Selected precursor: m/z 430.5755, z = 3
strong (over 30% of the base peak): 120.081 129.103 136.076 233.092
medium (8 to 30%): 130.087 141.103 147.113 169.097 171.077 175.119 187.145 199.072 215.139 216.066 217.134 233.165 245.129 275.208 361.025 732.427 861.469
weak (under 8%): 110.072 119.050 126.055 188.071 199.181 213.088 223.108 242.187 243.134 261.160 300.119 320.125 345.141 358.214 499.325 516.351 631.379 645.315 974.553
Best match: APFLETDQLKK, probability 0.99
Modifications: none | Monoisotopic mass: 1288.7027 Da | Matched intensity: 38% | Bond coverage: 8 of 10 | Source protein: CD166 antigen (Alcam, Q61490) | Position in protein: 143-153 | Order not fixed by the main ion series: A1-P2, Q8-L9
Matched peaks: {"Imm-F": 120.081, "y1-H2O": 129.103, "y1-NH3": 130.087, "a2": 141.103, "y1": 147.113, "b2": 169.097, "y2": 275.208, "internal TDQ": 345.141, "internal PFL": 358.214, "y4-NH3": 499.325, "y4": 516.351, "y5": 631.379, "y6": 732.427, "y7": 861.469, "y8": 974.553}

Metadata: Source species: Mus musculus. Digestion protease: trypsin. How were the spectra acquired? On Q Exactive HF, using HCD.